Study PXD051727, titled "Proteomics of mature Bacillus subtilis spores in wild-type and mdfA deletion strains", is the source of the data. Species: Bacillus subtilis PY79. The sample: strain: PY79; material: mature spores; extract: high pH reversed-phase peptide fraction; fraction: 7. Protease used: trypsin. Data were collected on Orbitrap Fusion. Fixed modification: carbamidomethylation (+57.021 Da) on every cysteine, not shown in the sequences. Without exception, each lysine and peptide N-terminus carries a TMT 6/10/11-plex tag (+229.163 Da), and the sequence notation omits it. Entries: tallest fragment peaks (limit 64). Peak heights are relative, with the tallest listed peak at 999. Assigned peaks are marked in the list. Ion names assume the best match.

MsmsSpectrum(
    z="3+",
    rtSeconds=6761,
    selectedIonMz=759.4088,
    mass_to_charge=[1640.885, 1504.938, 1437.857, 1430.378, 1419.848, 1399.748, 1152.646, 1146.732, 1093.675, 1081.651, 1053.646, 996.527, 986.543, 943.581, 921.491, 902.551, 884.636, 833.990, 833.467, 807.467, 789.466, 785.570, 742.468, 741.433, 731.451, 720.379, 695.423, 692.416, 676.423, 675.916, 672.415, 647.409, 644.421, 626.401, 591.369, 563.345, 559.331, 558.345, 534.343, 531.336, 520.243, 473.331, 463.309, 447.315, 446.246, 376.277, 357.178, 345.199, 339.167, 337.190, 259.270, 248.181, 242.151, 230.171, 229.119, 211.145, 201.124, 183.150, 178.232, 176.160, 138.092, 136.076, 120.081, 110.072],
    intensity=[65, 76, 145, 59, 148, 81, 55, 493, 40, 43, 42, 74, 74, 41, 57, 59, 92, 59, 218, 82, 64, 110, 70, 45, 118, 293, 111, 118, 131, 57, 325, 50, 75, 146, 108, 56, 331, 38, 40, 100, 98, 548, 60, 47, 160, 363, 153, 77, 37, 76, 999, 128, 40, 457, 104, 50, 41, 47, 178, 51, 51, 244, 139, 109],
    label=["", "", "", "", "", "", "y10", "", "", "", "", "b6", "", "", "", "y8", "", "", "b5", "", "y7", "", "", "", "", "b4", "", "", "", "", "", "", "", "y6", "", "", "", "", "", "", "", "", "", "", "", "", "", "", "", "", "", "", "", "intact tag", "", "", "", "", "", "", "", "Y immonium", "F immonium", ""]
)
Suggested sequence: EFVDLYQSYLYPLLGAR (90%)
Theoretical neutral mass: 2275.2092 Da; Matched intensity: 20%; Backbone bonds with an ion: 7 of 16; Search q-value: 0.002; Protein match: Uncharacterized protein YxbB (yxbB, P46326); Position in protein: 12-28; Species: Bacillus subtilis